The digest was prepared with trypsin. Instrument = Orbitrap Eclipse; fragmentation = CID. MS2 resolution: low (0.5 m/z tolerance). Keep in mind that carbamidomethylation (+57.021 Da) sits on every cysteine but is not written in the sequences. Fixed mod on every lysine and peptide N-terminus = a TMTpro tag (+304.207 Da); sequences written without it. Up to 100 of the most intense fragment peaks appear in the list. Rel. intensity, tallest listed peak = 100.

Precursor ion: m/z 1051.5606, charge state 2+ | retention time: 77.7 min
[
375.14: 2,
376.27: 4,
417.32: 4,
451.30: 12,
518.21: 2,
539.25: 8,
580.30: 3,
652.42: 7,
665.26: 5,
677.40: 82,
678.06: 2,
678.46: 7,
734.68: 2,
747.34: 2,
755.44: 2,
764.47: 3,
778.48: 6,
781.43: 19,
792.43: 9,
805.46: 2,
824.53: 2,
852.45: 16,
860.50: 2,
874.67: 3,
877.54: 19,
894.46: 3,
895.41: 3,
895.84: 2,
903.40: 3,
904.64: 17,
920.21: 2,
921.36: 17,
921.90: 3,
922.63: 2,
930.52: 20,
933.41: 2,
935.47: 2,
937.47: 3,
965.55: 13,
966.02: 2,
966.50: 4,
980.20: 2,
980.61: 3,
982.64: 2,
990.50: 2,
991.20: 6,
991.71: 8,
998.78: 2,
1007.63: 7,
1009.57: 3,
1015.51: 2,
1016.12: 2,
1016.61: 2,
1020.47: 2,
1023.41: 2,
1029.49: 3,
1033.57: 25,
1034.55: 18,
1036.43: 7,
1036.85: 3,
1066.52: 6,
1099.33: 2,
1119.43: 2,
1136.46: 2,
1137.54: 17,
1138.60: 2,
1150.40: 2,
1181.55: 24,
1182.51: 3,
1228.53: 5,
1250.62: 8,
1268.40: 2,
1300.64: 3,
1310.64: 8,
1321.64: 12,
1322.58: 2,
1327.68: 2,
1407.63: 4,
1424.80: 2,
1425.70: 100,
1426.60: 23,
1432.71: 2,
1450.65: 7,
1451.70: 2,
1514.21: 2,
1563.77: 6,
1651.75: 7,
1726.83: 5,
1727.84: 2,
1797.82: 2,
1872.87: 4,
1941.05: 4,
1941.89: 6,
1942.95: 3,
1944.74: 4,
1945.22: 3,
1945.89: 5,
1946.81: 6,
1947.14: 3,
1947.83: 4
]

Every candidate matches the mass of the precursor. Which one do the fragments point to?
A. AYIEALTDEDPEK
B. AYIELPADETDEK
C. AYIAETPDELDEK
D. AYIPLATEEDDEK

Result: A, AYIEALTDEDPEK. Count the b and y ions that match: 23 for A, 14 for B, 13 for C and 13 for D.

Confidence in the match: confident
Assigned peaks: 451.30 y1; 580.30 y2; 677.40 y3; 792.43 y4; 921.36 y5; 1036.43 y6; 1137.54 y7; 1250.62 y8; 1321.64 y9; 1450.65 y10; 1563.77 y11; 1726.83 y12; 376.27 b1; 539.25 b2; 652.42 b3; 781.43 b4; 852.45 b5; 965.55 b6; 1066.52 b7; 1181.55 b8; 1310.64 b9; 1425.70 b10; 1651.75 b12; 903.40 y5-H2O; 1432.71 y10-H2O; 1407.63 b10-H2O; 1138.60 y7 isotope; 1182.51 b8 isotope; 1322.58 y9 isotope; 1426.60 b10 isotope; 1451.70 y10 isotope; 1727.84 y12 isotope